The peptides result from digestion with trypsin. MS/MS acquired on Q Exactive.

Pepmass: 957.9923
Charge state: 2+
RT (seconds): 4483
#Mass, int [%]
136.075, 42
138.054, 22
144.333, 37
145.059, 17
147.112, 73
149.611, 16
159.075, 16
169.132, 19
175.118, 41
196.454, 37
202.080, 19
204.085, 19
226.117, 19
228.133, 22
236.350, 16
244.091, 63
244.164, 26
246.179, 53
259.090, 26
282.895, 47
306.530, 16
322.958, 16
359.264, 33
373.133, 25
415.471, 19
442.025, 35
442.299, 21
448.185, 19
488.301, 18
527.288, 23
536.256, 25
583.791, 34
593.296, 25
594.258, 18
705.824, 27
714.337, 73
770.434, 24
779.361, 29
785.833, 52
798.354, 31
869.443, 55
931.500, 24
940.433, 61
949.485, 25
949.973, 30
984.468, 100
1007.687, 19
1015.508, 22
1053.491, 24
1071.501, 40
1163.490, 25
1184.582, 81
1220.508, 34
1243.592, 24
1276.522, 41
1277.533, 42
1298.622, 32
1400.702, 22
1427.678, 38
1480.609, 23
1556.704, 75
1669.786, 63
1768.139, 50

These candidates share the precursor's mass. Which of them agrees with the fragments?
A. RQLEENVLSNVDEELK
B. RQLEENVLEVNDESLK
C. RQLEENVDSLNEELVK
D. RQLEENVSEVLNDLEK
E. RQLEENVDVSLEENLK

RQLEENVDSLNEELVK, labeled C. Ion types: b and y; matched: 3 for A, 3 for B, 16 for C, 4 for D and 5 for E.

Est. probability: 0.99
Peak labels:
| m/z | ion |
|---|---|
| 147.112 | y1 |
| 246.179 | y2 |
| 359.264 | y3 |
| 488.301 | y4 |
| 931.500 | y8 |
| 527.288 | b4 |
| 869.443 | b7 |
| 984.468 | b8 |
| 1071.501 | b9 |
| 536.256 | b9 2+ |
| 1184.582 | b10 |
| 1298.622 | b11 |
| 1427.678 | b12 |
| 714.337 | b12 2+ |
| 1556.704 | b13 |
| 1669.786 | b14 |
| 1053.491 | b9-H2O |
| 583.791 | b10-H2O 2+ |
| 705.824 | b12-NH3 2+ |
| 949.485 | prec-NH3 2+ |
| 228.133 | int(LN) |
| 244.091 | int(EN) |
| 259.090 | int(EE) |
| 373.133 | int(EEN) |